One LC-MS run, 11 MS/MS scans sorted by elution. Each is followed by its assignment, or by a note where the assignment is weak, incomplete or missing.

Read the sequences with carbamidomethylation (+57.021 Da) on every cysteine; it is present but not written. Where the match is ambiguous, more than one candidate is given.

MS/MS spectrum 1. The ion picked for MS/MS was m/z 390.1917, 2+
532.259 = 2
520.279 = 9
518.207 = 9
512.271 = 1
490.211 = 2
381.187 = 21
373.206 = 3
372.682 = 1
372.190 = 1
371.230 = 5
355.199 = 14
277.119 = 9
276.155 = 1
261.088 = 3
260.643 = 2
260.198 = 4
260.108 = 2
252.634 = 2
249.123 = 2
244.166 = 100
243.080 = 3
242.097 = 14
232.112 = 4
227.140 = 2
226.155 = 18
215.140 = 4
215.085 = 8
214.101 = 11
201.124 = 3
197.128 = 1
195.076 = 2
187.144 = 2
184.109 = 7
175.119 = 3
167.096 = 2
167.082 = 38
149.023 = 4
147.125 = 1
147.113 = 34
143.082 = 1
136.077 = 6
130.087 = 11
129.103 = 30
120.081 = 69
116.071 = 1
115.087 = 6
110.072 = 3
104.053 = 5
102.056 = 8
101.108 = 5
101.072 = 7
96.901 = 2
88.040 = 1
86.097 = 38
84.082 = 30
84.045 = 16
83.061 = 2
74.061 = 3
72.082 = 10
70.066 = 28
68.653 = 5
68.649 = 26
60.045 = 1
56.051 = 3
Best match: none found

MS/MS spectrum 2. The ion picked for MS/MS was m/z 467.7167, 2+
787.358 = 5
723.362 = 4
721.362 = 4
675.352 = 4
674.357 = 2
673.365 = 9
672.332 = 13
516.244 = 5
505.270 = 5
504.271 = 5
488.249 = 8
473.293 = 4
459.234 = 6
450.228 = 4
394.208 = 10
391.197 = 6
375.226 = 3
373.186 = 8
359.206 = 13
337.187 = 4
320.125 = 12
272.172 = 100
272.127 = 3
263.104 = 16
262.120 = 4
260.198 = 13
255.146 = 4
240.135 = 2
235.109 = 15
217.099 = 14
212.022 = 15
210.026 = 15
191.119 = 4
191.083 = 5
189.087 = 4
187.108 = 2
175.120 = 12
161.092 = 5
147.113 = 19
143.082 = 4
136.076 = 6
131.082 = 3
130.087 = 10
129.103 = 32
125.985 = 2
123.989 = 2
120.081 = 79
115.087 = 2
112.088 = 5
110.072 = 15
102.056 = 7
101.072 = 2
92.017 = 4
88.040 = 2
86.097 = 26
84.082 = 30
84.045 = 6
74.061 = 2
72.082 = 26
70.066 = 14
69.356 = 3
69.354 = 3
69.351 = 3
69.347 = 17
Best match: not identified

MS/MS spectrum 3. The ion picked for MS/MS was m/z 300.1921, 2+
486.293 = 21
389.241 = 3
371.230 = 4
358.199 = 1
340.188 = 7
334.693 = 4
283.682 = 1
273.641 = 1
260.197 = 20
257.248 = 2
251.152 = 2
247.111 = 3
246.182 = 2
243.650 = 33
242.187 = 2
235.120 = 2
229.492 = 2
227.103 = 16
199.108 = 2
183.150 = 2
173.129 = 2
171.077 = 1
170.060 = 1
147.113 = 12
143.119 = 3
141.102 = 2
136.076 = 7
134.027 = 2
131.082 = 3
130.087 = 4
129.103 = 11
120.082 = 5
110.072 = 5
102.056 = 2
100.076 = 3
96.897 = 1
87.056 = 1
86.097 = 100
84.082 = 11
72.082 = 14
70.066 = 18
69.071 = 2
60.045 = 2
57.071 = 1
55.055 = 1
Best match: not identified

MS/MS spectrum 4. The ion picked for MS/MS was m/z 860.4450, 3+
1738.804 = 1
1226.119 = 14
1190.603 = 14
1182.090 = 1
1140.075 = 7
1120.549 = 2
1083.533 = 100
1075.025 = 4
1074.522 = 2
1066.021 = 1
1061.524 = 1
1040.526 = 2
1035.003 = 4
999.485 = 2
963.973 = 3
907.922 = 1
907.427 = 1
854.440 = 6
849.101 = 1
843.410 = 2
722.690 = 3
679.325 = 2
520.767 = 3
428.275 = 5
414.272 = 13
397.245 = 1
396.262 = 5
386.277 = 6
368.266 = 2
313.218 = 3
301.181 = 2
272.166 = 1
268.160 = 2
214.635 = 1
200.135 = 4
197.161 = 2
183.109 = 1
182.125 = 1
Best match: unknown

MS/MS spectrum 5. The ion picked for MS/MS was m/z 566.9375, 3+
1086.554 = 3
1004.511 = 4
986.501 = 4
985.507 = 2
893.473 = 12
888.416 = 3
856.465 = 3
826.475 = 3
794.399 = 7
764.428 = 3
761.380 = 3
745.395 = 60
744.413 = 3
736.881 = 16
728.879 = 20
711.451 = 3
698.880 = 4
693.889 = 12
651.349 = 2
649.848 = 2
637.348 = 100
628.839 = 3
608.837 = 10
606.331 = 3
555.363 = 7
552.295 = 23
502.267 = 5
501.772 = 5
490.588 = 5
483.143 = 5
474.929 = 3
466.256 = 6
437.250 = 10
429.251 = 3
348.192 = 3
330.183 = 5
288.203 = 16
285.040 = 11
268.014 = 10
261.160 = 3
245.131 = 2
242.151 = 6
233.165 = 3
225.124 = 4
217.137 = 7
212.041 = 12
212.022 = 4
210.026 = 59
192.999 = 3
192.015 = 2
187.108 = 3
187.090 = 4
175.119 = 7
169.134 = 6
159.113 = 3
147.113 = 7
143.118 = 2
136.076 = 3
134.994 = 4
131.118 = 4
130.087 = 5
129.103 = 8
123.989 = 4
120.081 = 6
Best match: no peptide assigned

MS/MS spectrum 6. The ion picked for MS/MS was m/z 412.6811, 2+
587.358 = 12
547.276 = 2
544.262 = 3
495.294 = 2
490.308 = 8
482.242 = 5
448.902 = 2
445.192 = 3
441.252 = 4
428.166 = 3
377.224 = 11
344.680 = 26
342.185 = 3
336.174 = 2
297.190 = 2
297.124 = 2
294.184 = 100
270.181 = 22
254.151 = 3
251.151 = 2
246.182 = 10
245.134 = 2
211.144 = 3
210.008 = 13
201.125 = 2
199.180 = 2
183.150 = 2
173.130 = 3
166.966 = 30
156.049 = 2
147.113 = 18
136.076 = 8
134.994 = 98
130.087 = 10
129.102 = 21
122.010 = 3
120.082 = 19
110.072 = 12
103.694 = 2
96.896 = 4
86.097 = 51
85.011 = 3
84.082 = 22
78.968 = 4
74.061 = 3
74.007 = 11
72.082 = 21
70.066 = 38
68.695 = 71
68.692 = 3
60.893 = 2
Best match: not identified

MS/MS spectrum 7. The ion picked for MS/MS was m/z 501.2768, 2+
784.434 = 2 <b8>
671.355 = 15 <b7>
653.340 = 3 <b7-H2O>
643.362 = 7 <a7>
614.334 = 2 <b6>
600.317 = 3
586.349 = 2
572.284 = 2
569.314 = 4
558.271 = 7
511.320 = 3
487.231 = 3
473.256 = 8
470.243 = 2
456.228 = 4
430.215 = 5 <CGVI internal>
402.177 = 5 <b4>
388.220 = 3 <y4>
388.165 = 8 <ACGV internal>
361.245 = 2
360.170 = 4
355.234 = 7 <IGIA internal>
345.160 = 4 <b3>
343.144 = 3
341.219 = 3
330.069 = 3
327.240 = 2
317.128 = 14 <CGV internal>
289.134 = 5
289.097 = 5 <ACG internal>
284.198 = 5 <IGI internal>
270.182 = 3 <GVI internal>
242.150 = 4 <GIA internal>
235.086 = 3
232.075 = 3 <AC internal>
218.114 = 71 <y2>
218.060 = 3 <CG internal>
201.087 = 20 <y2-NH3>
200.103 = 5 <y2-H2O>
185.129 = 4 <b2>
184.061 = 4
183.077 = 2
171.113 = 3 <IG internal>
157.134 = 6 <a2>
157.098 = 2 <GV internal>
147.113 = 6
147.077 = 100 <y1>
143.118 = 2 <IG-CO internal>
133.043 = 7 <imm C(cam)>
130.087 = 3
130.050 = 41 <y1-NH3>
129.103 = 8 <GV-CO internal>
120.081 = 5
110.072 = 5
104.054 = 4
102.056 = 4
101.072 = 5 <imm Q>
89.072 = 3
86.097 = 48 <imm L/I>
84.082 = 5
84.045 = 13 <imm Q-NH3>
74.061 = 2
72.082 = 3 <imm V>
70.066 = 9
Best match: LACGVIGIAQ, 0.85; or another sequence or form, 0.15
Modified residues: only the fixed ones | Chemical formula: C43H76N12O13S | Calculated mass: 1000.5376 Da | Matched intensity: 79%

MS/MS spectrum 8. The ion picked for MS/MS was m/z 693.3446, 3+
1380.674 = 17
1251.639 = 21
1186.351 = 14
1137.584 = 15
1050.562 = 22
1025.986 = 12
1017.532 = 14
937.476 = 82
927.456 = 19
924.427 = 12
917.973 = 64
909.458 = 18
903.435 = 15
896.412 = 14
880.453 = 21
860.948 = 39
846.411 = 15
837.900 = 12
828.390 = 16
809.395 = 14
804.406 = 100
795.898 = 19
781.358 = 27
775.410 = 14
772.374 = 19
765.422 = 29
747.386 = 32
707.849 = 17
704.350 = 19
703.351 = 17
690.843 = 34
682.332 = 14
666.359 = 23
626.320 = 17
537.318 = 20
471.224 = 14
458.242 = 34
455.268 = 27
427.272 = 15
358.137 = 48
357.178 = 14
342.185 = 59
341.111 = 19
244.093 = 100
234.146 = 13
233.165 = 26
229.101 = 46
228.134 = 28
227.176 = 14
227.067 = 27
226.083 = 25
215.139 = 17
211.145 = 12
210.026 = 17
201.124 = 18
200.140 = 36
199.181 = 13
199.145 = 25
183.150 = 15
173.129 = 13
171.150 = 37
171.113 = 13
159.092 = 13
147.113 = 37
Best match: unknown

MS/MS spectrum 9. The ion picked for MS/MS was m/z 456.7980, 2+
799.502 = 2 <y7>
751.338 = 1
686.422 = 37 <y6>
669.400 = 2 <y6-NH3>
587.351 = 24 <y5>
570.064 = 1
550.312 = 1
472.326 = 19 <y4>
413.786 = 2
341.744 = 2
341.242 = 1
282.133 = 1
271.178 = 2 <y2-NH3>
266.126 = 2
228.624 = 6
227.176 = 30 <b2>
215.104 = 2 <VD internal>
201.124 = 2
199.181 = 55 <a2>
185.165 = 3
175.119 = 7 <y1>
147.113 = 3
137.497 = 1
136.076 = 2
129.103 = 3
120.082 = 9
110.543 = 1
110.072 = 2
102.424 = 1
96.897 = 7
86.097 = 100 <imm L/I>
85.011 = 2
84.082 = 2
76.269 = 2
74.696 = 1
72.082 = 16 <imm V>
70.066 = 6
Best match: LLVDAILR, 0.85; or another sequence or form, 0.15
Modified residues: none | Chemical formula: C42H77N11O11 | Calculated mass: 911.5804 Da | Matched intensity: 82%

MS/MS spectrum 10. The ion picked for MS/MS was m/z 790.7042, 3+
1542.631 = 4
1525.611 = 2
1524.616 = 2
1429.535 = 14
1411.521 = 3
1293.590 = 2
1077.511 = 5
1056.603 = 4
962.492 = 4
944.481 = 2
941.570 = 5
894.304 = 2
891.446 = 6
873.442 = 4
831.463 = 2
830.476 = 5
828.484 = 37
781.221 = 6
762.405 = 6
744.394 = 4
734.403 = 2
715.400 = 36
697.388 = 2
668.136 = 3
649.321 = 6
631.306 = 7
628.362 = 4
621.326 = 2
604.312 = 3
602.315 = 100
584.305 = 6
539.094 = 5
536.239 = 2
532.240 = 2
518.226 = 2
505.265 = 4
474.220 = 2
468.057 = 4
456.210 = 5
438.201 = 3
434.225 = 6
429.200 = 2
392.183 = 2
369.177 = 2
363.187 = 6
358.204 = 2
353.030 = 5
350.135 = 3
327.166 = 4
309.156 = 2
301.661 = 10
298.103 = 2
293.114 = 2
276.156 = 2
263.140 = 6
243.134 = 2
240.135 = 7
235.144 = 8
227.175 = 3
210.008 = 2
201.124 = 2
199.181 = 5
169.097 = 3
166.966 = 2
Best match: no confident match

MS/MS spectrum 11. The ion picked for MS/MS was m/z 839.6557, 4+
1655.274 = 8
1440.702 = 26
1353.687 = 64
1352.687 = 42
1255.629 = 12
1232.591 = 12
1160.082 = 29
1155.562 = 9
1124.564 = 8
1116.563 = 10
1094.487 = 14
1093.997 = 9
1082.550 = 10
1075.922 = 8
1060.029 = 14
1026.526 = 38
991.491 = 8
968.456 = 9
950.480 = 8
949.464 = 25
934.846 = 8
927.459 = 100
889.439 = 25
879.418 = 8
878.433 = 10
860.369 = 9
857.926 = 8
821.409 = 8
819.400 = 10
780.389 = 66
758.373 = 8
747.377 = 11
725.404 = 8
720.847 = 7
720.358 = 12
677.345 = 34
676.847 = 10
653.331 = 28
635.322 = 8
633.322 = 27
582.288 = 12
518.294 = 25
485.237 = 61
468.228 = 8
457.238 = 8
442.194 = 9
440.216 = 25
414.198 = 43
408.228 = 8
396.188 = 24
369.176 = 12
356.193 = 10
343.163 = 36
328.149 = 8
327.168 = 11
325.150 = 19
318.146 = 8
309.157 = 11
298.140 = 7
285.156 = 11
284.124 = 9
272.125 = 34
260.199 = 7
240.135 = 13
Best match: not identified

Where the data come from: Taxonomy: Mus musculus. Proteins extracted in 4% SDS, acetone precipitated, reduced/alkylated, LysC/trypsin digested, SDB-RPS StageTip desalted; Easy nLC 1000 with 50 cm C18 column, 240 min gradient, Q Exactive Plus DDA top10 HCD; MaxQuant LFQ. The sample: material: primary hepatocytes; genotype: liver-specific Cluh knockout. For digestion, trypsin was used. Precursors were fragmented using HCD.